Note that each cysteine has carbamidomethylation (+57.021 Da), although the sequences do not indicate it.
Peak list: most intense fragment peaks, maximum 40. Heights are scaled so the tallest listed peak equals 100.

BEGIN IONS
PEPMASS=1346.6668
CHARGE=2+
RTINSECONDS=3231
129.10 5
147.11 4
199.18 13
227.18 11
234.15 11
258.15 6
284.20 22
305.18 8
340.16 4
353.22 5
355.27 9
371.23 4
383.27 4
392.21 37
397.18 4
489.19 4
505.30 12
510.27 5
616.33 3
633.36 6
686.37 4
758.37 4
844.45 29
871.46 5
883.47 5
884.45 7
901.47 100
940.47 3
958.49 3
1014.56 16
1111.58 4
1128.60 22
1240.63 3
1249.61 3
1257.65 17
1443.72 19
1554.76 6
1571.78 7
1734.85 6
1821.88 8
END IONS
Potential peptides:
1) IIGVTSDGQSYQWENIGPNQISASK, 99%
Modifications: none
Formula: C117H182N32O41
Calculated monoisotopic mass: 2691.3140 Da
Explained intensity: 96%
Cleavages seen: 19 of 24
Observed mass: 2691.319 Da
Order not fixed by the main ion series: T5-D7, G8-Q9, P18-N19
Peak annotations:
  129.10 y1-H2O
  147.11 y1
  199.18 a2
  227.18 b2
  234.15 y2
  258.15 internal-GVT
  284.20 b3
  305.18 y3
  340.16 internal-PNQ
  355.27 a4
  371.23 internal-IGVT
  383.27 b4
  392.21 y4
  397.18 internal-GPNQ
  505.30 y5
  616.33 y6-NH3
  633.36 y6
  686.37 b7
  844.45 y8
  871.46 b9
  883.47 y9-H2O
  884.45 y9-NH3
  901.47 y9
  940.47 b10-H2O
  958.49 b10
  1014.56 y10
  1111.58 y11-NH3
  1128.60 y11
  1240.63 y12-NH3
  1249.61 b12
  1257.65 y12
  1443.72 y13
  1554.76 y14-NH3
  1571.78 y14
  1734.85 y15
  1821.88 y16

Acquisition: Origin (species): Bacillus amyloliquefaciens. Digest: trypsin. Spectra from Q Exactive.